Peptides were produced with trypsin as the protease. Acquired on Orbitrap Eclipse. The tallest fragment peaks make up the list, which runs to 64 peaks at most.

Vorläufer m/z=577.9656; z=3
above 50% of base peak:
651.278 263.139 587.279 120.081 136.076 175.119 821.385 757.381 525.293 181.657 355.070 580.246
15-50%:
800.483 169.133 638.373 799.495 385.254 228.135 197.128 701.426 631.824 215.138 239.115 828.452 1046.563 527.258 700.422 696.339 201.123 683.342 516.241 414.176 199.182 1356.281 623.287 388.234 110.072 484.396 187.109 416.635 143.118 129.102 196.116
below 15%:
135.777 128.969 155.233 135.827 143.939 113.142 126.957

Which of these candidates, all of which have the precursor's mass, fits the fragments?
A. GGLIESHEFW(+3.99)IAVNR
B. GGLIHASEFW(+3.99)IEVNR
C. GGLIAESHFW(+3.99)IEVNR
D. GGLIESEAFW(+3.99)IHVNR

Select D (GGLIESEAFW(+3.99)IHVNR). Count the b and y ions that match: 5 for A, 4 for B, 4 for C and 10 for D.

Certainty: 90%
Fragment ions: 120.081 imm(F) | 175.119 y1 | 757.381 b8 | 525.293 y4 | 638.373 y5 | 228.135 b3 | 631.824 y10++ | 828.452 y6 | 1046.563 y8 | 696.339 y11++ | 388.234 y3 | 110.072 imm(H)